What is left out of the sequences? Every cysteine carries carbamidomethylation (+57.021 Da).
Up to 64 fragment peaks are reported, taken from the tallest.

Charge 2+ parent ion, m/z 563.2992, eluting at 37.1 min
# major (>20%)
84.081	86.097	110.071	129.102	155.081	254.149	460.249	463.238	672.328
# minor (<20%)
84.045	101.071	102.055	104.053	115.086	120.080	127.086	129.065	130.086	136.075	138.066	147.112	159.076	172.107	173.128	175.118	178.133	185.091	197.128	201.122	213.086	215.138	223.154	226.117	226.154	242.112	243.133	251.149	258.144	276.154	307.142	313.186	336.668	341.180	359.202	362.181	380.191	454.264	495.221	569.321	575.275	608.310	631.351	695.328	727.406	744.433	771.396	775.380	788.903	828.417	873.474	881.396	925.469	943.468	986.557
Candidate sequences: {"LSPGVPDTPSR": "99%"}
Matched intensity: 45%
Backbone bonds with an ion: 8 of 10
Protein's organism: Sparus aurata
Assigned peaks: immonium L/I 86.097 | a2 173.128 | y1 175.118 | b2 201.122 | internal SPG 242.112 | internal PGV 254.149 | y6 2+ 336.668 | internal SPGV 341.180 | y3 359.202 | b5 454.264 | y4 460.249 | y9 2+ 463.238 | y5 575.275 | y6 672.328 | y7 771.396 | y8 828.417 | y9 925.469

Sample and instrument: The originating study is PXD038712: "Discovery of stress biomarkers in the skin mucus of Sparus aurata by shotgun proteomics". Organism(s): Sparus aurata. Sample details: material: skin mucus; treatment: hypoxia. Protein cleavage by trypsin. Spectra were acquired on Q Exactive.